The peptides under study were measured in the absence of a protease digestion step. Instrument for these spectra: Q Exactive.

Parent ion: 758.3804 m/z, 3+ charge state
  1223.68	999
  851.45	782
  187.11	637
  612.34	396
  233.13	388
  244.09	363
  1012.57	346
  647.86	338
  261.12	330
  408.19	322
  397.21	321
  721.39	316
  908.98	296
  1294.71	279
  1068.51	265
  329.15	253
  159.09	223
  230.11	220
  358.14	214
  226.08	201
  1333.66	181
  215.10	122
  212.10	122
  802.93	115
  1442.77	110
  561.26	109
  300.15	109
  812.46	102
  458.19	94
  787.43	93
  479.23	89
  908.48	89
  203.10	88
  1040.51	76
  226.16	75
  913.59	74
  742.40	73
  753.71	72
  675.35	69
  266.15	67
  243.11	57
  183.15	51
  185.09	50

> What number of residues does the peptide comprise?
Residue count: 19.

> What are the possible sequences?
DVNENPYFAPNPKIIRQEE (prob. 99%)

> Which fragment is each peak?
187.11 -> a2, 212.10 -> NP internal, 215.10 -> b2, 226.08 -> NE-H2O internal, 226.16 -> PK internal, 233.13 -> PY-CO internal, 244.09 -> NE internal, 261.12 -> PY internal, 329.15 -> b3, 358.14 -> NEN internal, 408.19 -> PYF internal, 458.19 -> b4, 479.23 -> PYFA internal, 561.26 -> y4, 612.34 -> y10(2+), 647.86 -> y11(2+), 721.39 -> y12(2+), 787.43 -> y6, 802.93 -> y13(2+), 851.45 -> y14(2+), 908.48 -> y15(2+), 1012.57 -> y8, 1223.68 -> y10, 1294.71 -> y11

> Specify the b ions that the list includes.
b2, b3 and b4.

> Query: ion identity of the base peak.
Identity of m/z 1223.68: y10 - the last 10 residues (PNPKIIRQEE), charge 1+.